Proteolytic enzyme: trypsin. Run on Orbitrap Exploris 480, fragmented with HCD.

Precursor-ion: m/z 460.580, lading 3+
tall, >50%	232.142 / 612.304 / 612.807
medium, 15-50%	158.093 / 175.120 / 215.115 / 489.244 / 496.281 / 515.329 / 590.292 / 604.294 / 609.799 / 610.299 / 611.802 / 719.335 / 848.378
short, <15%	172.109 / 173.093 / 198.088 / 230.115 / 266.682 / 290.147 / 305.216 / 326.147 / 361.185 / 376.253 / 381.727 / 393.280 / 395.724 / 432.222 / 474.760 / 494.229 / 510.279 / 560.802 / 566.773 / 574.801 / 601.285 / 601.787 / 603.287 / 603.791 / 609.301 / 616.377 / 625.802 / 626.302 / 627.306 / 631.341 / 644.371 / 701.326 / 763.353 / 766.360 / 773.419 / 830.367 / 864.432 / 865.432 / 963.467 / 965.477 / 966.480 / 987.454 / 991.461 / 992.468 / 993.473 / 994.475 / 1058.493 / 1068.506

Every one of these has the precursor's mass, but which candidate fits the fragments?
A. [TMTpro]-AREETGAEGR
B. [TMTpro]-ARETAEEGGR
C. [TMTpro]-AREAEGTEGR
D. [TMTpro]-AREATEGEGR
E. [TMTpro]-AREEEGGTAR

Selected: A, [TMTpro]-AREETGAEGR. In terms of matched b and y ions, the counts are 14 for A, 8 for B, 9 for C, 9 for D and 7 for E.

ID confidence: 99%
Fragment matches:
158.093	y(1)-NH3
175.120	y(1)
215.115	y(2)-NH3
230.115	int. TGA
232.142	y(2)
266.682	b(2)++
305.216	intact tag
361.185	y(3)
376.253	b(1)
395.724	b(4)++
432.222	y(4)
474.760	b(6)++
489.244	y(5)
494.229	y(9)-NH3++
510.279	b(7)++
515.329	b(2)-NH3
574.801	b(8)++
590.292	y(6)
644.371	b(3)-NH3
701.326	y(7)-H2O
719.335	y(7)
773.419	b(4)-NH3
830.367	y(8)-H2O
848.378	y(8)
987.454	y(9)-NH3